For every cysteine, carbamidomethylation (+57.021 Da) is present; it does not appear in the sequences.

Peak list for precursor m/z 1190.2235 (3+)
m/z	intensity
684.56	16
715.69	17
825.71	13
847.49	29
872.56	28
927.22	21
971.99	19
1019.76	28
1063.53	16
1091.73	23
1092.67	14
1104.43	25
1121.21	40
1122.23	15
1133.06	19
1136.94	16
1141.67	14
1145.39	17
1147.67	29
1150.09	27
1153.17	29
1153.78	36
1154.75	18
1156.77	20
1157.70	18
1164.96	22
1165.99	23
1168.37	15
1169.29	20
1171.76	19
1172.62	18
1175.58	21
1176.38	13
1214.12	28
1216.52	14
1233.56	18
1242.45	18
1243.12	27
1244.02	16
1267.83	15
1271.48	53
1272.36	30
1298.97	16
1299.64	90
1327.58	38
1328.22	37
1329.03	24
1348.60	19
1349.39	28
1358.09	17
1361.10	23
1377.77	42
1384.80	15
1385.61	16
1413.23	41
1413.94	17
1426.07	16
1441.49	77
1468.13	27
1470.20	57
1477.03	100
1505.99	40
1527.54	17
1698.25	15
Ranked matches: no reliable match
Precursor neutral mass: 3567.649 Da

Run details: The analysed material came from Mus musculus. The protease here was trypsin. Instrument: LTQ Orbitrap Elite; fragmentation: CID. Fragment m/z values are accurate only to about 0.5.